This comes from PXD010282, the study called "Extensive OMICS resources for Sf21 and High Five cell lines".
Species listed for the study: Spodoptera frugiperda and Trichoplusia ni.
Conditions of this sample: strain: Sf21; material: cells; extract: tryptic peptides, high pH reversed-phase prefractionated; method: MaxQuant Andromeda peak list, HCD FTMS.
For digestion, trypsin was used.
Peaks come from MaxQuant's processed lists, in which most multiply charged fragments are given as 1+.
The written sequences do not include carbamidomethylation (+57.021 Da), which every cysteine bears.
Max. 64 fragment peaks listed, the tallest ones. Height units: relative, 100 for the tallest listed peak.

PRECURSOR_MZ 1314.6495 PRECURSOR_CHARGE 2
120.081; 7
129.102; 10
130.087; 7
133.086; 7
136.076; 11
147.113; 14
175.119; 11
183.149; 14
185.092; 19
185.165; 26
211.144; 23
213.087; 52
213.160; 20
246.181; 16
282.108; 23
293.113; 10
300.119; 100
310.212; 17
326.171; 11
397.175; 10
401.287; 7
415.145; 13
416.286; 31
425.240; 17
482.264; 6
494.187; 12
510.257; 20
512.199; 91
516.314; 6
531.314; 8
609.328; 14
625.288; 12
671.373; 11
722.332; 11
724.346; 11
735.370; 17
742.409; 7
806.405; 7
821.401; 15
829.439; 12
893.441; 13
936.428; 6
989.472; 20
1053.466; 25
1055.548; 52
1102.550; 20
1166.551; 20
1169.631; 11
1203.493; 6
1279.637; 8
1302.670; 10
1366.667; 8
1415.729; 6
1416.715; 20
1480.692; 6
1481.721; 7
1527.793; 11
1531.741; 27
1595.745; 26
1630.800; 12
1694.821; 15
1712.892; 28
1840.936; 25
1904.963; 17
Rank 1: VLPDPSDPLVDNSLLCSAGM[Oxidation]DGIVK
Probability correct: 0.99
Lower-ranked matches: n/a
Chemical formula: C112H186N28O40S2; Calculated mass: 2627.2823 Da; Explained intensity: 69%; Bond coverage: 20 of 24; Source protein: SFRICE_009710 (LOC118269773, A0A2H1VL01); Residues: 585-609; Measured neutral mass: 2627.284 Da
Peak assignments:
120.081; 7 <?>
129.102; 10 <y1-H2O>
130.087; 7 <y1-NH3>
133.086; 7 <?>
136.076; 11 <?>
147.113; 14 <y1>
175.119; 11 <?>
183.149; 14 <?>
185.092; 19 <?>
185.165; 26 <a2>
211.144; 23 <?>
213.087; 52 <?>
213.160; 20 <b2>
246.181; 16 <y2>
282.108; 23 <int. DPS-H2O>
293.113; 10 <?>
300.119; 100 <int. DPS>
310.212; 17 <b3>
326.171; 11 <int. LPD>
397.175; 10 <?>
401.287; 7 <?>
415.145; 13 <int. DPSD>
416.286; 31 <y4>
425.240; 17 <b4>
482.264; 6 <?>
494.187; 12 <?>
510.257; 20 <int. PSDPL>
512.199; 91 <int. PDPSD>
516.314; 6 <?>
531.314; 8 <y5>
609.328; 14 <b6>
625.288; 12 <?>
671.373; 11 <y7-CH4SO>
722.332; 11 <?>
724.346; 11 <b7>
735.370; 17 <y7>
742.409; 7 <y8-CH4SO>
806.405; 7 <y8>
821.401; 15 <b8>
829.439; 12 <y9-CH4SO>
893.441; 13 <y9>
936.428; 6 <?>
989.472; 20 <y10-CH4SO>
1053.466; 25 <y10>
1055.548; 52 <?>
1102.550; 20 <y11-CH4SO>
1166.551; 20 <y11>
1169.631; 11 <?>
1203.493; 6 <?>
1279.637; 8 <y12>
1302.670; 10 <y13-CH4SO>
1366.667; 8 <y13>
1415.729; 6 <?>
1416.715; 20 <y14-CH4SO>
1480.692; 6 <y14>
1481.721; 7 <?>
1527.793; 11 <?>
1531.741; 27 <y15-CH4SO>
1595.745; 26 <y15>
1630.800; 12 <y16-CH4SO>
1694.821; 15 <y16>
1712.892; 28 <?>
1840.936; 25 <y18-CH4SO>
1904.963; 17 <y18>